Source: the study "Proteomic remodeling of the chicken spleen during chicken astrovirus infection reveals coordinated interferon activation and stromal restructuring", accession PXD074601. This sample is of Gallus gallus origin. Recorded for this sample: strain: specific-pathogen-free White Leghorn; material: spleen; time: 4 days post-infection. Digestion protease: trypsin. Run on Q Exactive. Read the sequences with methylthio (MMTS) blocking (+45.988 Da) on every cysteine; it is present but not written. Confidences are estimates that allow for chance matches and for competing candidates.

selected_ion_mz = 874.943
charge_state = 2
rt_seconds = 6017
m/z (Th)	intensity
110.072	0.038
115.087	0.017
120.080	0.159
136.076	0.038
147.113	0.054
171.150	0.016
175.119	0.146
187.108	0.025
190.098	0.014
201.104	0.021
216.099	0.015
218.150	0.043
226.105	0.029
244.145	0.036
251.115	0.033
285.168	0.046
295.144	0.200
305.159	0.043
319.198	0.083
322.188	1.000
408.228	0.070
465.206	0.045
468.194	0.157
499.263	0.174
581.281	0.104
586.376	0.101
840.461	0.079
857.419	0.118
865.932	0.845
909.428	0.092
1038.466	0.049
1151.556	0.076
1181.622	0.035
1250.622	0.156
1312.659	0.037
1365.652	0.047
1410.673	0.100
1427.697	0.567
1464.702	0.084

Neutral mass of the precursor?
The neutral mass is 1747.871 Da, from (m/z − 1.00728) × 2.

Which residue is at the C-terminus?
Arginine [R].

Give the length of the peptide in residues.
It has 14 residues.

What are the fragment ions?
175.119 [y1], 322.188 [y2], 909.428 [y7], 1038.466 [y8], 1151.556 [y9], 1250.622 [y10], 1365.652 [y11], 1464.702 [y12], 285.168 [b2], 499.263 [b4], 840.461 [b7], 1181.622 [b10], 1312.659 [b11], 1427.697 [b12], 305.159 [y2-NH3], 1410.673 [b12-NH3], 865.932 [prec-H2O²⁺], 120.080 [Imm-F]

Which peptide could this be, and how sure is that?
  QRVDVLENQVMDFR, 0.99